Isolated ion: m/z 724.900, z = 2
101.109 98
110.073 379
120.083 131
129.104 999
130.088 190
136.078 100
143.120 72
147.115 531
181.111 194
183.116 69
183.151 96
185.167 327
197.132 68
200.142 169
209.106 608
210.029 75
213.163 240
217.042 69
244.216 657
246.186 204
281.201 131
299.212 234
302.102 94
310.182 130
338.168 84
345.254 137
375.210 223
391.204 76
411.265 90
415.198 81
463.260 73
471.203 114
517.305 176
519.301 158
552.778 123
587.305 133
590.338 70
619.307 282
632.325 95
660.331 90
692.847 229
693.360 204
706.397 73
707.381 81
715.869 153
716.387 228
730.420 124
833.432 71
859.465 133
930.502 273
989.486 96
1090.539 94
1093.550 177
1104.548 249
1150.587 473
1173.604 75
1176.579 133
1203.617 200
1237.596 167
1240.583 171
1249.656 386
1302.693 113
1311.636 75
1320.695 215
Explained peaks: a1 at 101.11, y1-H2O at 129.10, y1-NH3 at 130.09, Imm-Y at 136.08, y1 at 147.12, b2-NH3 at 183.12, b2 at 200.14, y2 at 246.19, b3-H2O at 281.20, b3 at 299.21, y3 at 345.25, internal-AVGY at 391.20, y5 at 517.31, b5 at 519.30, b11^2+ at 552.78, b6 at 590.34, precursor-NH3^2+ at 716.39, y7 at 730.42, b8 at 833.43, y8 at 859.47, y9 at 930.50, b11 at 1104.55, y11 at 1150.59, b12 at 1203.62, y12 at 1249.66, b13 at 1302.69, y13 at 1320.70
Peptide: KAVGYAENVGDVVK (confidence 99%)
Formula: C64H105N17O21
Matched intensity: 49%
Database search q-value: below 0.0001
Order taken from the database: G4-Y5, G10-D11

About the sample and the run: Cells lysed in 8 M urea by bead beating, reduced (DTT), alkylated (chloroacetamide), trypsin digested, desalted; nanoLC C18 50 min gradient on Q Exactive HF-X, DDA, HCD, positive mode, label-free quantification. Recorded for this sample: material: bacterial cells; medium: meat simulation medium; time: exponential growth phase. Protease for the digest: trypsin. Spectra were acquired by HCD fragmentation; the instrument was Q Exactive HF-X.